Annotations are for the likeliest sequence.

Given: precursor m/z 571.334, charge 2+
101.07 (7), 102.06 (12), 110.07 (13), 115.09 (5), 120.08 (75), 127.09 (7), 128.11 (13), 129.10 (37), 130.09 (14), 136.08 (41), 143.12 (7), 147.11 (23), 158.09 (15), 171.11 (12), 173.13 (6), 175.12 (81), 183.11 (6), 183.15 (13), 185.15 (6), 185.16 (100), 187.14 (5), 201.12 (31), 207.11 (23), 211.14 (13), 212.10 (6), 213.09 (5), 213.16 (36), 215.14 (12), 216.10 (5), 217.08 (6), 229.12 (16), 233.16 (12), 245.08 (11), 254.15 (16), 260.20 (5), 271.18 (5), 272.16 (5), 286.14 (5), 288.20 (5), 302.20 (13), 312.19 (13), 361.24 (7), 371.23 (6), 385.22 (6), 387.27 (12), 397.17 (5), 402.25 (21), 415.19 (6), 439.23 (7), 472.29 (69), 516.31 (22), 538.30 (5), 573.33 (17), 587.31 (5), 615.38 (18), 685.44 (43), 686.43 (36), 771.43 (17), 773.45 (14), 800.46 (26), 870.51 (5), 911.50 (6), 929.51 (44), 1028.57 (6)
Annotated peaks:
  175.12 y1
  402.25 y3
  685.44 y6
  800.46 y7
  929.51 y8
  1028.57 y9
  213.16 b2
  158.09 y1-NH3
  385.22 y3-NH3
  911.50 y8-H2O
  185.16 a2
  286.14 internal DLG
  415.19 internal EDLG
  102.06 immonium E
Candidate: LVEDLGIINR
Confidence in the match: 95%
Modified residues: none | Formula: C50H88N14O16 | Calculated monoisotopic mass: 1140.6503 Da | Explained intensity: 35% | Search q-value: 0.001 | Protein: Dihydroorotate dehydrogenase (quinone), mitochondrial (PTTT1_LOCUS23700, A0A8J9TME6) | Position in protein: 149-158 | Protein's organism: Phaeodactylum tricornutum | Neutral mass: 1140.653 Da

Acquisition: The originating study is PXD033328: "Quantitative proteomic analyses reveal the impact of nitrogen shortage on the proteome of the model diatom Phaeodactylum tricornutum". The origin of the sample is Phaeodactylum tricornutum. 20 µg protein stacked in NuPAGE gel, in-gel trypsin digestion, tip-based strong cation exchange into 4 fractions, C18 desalting; nanoLC (Reprosil C18, 140 min gradient) on Q Exactive HF, data-dependent MS/MS. The sample: strain: Pt1 CCMP2561; material: cells; time: 7 days. The proteins had been digested by trypsin. Instrument: Q Exactive HF; fragmentation: HCD.